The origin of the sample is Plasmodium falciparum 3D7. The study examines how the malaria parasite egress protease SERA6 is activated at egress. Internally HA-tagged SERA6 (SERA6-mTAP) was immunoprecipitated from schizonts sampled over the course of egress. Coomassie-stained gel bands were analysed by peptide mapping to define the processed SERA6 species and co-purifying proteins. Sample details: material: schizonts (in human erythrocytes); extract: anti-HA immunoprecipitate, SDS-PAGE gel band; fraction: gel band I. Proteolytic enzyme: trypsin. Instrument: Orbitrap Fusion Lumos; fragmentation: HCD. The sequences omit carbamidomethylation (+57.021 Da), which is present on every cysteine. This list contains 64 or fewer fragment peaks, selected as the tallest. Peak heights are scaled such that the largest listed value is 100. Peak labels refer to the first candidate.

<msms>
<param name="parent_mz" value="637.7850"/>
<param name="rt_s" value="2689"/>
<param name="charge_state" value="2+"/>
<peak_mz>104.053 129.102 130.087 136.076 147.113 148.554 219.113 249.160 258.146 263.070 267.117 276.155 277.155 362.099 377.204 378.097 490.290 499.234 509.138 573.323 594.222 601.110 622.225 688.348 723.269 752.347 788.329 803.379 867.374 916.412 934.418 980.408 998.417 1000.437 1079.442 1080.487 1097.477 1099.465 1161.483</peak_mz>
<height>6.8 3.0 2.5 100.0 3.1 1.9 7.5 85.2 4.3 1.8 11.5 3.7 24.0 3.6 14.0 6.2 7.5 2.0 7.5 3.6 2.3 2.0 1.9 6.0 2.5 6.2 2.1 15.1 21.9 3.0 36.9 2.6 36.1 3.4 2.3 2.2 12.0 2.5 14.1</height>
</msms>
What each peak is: 104.053 = imm(M), 129.102 = y1-H2O, 130.087 = y1-NH3, 136.076 = imm(Y), 147.113 = y1, 249.160 = a2, 258.146 = y2-H2O, 263.070 = internal DM(+15.99), 276.155 = y2, 277.155 = b2, 362.099 = internal MDD, 377.204 = y3, 378.097 = internal DDM(+15.99), 490.290 = y4, 509.138 = internal MDDM(+15.99), 573.323 = y5-CH4SO, 688.348 = y6-CH4SO, 752.347 = y6, 803.379 = y7-CH4SO, 867.374 = y7, 934.418 = y8-CH4SO, 980.408 = y8-H2O, 998.417 = y8, 1097.477 = y9-CH4SO, 1161.483 = y9
Peptide matches: {"IYMDDM(+15.99)LTEK": "confident"}
Theoretical neutral mass: 1273.5570 Da | Error: -1.2 ppm | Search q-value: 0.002 | Protein match: Merozoite surface protein MSA180 (PF3D7_1014100, Q8IJQ4) | Residues: 1278-1287